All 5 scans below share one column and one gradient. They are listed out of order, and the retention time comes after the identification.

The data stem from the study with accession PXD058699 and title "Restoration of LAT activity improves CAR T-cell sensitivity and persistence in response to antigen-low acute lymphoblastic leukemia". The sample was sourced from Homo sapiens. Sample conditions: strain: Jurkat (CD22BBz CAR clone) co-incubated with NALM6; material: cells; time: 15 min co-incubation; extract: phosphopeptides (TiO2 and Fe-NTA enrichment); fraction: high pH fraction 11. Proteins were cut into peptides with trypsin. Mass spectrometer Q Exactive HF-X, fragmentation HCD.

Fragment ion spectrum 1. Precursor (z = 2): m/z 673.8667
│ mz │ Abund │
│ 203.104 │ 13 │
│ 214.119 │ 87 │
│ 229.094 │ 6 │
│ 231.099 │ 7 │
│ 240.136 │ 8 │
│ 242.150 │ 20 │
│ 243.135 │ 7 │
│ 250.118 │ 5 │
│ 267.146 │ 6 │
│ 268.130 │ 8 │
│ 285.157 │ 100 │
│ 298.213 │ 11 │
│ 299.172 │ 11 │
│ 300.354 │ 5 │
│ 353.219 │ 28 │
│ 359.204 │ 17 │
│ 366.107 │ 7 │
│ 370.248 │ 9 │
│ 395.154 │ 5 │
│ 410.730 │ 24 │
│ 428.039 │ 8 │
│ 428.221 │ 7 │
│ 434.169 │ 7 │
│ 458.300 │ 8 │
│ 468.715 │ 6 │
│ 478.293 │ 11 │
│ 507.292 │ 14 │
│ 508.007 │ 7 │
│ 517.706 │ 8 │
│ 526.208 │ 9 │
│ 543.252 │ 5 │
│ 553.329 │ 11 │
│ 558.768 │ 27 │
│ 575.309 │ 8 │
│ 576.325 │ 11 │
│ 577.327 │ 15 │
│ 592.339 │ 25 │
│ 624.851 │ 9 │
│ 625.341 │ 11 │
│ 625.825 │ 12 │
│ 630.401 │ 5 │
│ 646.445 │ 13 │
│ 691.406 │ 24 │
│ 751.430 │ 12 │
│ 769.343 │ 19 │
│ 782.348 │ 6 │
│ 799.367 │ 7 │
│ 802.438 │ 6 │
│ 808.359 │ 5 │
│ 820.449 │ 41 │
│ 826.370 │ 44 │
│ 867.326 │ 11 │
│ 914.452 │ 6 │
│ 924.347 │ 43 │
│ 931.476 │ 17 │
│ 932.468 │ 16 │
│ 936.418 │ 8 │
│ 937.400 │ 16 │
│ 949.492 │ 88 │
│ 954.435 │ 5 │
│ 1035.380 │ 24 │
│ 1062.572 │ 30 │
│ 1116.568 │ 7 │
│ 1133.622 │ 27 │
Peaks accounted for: y4+ 478.293, y5+ 592.339, y6+ 691.406, y7+ 820.449, y7++ 410.730, y8+ 949.492, y9+ 1062.572, y10+ 1133.622, b2+ 214.119, b3+ 285.157, y5-NH3+ 575.309, y7-H2O+ 802.438, y8-H2O+ 931.476, y8-NH3+ 932.468, b3-H2O+ 267.146, b3-NH3+ 268.130, NN internal 229.094, IE internal 243.135, NAI internal 299.172
Best candidate: VNAIEEVNNNVK(+4.03)
Confidence: very high
tR = 51.2 min

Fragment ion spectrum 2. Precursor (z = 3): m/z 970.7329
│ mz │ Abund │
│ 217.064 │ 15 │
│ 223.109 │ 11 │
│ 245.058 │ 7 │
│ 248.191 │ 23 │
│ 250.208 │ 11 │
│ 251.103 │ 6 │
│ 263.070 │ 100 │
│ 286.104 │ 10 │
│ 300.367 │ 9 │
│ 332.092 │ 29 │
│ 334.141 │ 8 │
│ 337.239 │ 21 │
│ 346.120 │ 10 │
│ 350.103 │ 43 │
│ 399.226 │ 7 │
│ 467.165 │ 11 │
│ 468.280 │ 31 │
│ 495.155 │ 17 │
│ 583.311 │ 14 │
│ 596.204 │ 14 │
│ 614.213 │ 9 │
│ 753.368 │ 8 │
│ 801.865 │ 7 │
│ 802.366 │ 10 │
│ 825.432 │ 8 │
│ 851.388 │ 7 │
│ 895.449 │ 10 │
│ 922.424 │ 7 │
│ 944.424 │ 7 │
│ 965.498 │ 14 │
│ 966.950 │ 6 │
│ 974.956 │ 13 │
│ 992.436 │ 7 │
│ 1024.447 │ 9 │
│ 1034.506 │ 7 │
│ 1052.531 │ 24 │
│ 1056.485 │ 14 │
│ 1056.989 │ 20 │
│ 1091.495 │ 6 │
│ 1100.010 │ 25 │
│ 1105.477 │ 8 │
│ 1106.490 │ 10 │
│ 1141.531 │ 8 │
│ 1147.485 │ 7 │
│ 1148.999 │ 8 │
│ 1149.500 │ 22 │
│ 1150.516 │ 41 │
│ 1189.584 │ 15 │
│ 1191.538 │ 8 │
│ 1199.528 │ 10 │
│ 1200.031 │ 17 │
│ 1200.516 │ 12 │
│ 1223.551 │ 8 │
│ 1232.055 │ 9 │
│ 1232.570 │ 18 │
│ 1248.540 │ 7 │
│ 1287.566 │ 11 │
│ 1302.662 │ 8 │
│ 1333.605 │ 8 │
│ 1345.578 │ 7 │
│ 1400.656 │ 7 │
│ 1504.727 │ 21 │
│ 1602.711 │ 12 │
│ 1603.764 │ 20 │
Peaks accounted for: y2+ 250.208, y3+ 337.239, y4+ 468.280, y5+ 583.311, y7+ 825.432, y8+ 992.436, y10+ 1150.516, y11+ 1287.566, y12+ 1400.656, y14+ 1602.711, y14++ 801.865, y15++ 851.388, y19++ 1105.477, y20++ 1148.999, y21++ 1199.528, b2+ 263.070, b3+ 350.103, b5+ 614.213, y9-H3PO4+ 965.498, y10-H3PO4+ 1052.531, y11-H3PO4+ 1189.584, y12-H3PO4+ 1302.662, y14-H3PO4+ 1504.727, y15-H3PO4+ 1603.764, y18-H3PO4++ 974.956, y19-H3PO4++ 1056.485, y20-H3PO4++ 1100.010, y22-H3PO4++ 1232.055, b2-H2O+ 245.058, b3-CH4SO+ 286.104, b3-H2O+ 332.092, b4-H2O+ 495.155, b5-H2O+ 596.204, SY-CO internal 223.109, SY internal 251.103, C(+57.02)NA internal 346.120, y14++ isotope 802.366, y19-H3PO4++ isotope 1056.989, y20++ isotope 1149.500, y21++ isotope 1200.031
Best candidate: M(+15.99)DSYTSYC(+57.02)NAVSDLHSAS(+79.97)EIDMSVK(+4.03)
Confidence: very high
tR = 92.3 min

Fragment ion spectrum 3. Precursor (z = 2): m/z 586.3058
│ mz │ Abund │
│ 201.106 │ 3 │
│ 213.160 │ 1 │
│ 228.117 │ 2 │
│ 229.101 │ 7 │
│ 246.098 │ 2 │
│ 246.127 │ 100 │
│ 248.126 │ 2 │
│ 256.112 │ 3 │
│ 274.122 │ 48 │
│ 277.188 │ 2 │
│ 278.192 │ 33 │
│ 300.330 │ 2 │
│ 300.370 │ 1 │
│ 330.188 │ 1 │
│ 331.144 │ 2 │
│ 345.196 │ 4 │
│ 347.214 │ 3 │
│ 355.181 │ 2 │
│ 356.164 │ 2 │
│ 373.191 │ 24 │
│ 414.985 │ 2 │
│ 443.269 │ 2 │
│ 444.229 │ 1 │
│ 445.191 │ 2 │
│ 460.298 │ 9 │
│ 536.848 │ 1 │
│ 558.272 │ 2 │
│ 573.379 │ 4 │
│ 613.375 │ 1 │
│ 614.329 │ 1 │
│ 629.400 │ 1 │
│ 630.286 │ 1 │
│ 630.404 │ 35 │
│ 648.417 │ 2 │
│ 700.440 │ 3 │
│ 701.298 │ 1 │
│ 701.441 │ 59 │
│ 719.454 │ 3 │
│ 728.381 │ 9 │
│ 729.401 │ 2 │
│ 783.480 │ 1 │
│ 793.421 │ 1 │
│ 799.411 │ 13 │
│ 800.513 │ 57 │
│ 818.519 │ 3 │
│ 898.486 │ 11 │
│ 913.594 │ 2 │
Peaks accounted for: y2+ 278.192, y3+ 445.191, y4+ 558.272, y6+ 728.381, y7+ 799.411, y8+ 898.486, b2+ 274.122, b3+ 373.191, b4+ 444.229, b6+ 614.329, y3-H3PO4+ 347.214, y4-H3PO4+ 460.298, y5-H3PO4+ 573.379, y6-H3PO4+ 630.404, y7-H3PO4+ 701.441, y8-H3PO4+ 800.513, y9-H3PO4+ 913.594, b2-H2O+ 256.112, b3-H2O+ 355.181, a2+ 246.127, a3+ 345.196, LV internal 213.160
Best candidate: C(+57.02)LVAGLLS(+79.97)PR(+6.02)
Confidence: very high
tR = 90.6 min

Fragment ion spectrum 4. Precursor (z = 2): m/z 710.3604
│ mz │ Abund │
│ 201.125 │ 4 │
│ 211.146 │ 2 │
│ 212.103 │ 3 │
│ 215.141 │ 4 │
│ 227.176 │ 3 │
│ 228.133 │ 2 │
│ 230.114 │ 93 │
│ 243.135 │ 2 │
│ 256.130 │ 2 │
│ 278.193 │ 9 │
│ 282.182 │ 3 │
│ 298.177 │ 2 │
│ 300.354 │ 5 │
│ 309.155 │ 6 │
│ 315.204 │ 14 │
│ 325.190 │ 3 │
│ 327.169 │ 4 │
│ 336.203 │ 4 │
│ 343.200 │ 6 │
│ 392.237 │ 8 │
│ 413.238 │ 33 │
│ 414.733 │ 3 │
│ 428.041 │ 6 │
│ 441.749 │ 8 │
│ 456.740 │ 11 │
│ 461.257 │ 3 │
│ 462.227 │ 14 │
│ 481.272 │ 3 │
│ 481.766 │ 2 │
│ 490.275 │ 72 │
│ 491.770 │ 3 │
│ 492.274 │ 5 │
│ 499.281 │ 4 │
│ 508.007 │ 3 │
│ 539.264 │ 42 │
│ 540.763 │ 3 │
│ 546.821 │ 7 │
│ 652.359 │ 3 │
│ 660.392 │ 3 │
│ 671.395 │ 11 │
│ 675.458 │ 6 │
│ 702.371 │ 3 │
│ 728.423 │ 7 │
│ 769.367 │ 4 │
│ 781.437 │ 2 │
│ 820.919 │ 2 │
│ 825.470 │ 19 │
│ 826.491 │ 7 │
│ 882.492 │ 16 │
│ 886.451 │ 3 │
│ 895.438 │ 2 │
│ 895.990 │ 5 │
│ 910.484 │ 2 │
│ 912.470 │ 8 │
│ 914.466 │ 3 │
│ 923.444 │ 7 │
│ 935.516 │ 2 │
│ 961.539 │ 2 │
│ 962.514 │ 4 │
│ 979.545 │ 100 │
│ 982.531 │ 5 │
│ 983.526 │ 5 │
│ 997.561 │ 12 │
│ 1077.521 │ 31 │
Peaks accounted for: y2+ 278.193, y3+ 392.237, y6+ 769.367, y8+ 923.444, y8++ 462.227, y10+ 1077.521, y10++ 539.264, b3+ 230.114, b4+ 343.200, y4-H3PO4+ 461.257, y6-H3PO4+ 671.395, y7-H3PO4+ 728.423, y8-H3PO4+ 825.470, y8-H3PO4++ 413.238, y9-H3PO4+ 882.492, y9-H3PO4++ 441.749, y10-H3PO4+ 979.545, y10-H3PO4++ 490.275, y11-H3PO4++ 546.821, b3-H2O+ 212.103, b4-H2O+ 325.190, a4+ 315.204, LP internal 211.146, ALP internal 282.182, PGPG internal 309.155
Best candidate: TGALPGPGPLS(+79.97)NPR(+6.02)
Confidence: very high
tR = 65.8 min

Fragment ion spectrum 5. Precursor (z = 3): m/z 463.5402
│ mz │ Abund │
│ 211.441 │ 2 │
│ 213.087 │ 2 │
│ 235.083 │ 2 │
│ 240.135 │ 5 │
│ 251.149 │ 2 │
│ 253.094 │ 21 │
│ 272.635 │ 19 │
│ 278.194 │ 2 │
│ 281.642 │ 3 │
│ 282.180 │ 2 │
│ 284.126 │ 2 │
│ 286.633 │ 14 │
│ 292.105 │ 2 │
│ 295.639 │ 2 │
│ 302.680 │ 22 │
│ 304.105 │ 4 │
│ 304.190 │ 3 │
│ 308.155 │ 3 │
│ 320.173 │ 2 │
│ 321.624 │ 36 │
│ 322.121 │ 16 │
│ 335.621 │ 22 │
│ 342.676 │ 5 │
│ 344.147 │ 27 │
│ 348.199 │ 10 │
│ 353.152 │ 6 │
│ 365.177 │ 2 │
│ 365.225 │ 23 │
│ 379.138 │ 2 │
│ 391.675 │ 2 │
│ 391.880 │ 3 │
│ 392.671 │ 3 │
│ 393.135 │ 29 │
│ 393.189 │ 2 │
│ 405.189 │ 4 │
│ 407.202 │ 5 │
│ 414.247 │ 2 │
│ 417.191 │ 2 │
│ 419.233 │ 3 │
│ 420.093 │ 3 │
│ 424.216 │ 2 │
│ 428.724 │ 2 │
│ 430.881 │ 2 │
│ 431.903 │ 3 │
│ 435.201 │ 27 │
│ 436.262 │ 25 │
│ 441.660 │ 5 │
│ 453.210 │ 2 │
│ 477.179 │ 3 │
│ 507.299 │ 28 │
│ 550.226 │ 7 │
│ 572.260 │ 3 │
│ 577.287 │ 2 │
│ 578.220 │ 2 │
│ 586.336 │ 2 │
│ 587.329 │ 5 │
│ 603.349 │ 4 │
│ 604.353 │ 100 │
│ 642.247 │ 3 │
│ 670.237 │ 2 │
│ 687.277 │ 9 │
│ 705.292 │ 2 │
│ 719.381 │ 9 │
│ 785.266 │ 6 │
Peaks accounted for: y3+ 365.225, y4+ 436.262, y5+ 507.299, y6+ 604.353, y6++ 302.680, y7+ 719.381, y8++ 428.724, b2+ 253.094, b3+ 420.093, b5+ 670.237, b5++ 335.621, b6+ 785.266, b6++ 393.135, b7++ 441.660, b8++ 477.179, y3-NH3+ 348.199, y4-NH3+ 419.233, y6-H2O+ 586.336, y6-NH3+ 587.329, y11-H3PO4++ 577.287, b2-H2O+ 235.083, b4-H3PO4+ 435.201, b5-H3PO4+ 572.260, b5-H3PO4++ 286.633, b6-H3PO4++ 344.147, b7-H3PO4++ 392.671, precursor-H3PO4+++ 430.881, DP internal 213.087, PAA internal 240.135, LH internal 251.149, DPA internal 284.126
Best candidate: HDS(+79.97)LHDPAAPSR(+6.02)
Confidence: very high
tR = 31.7 min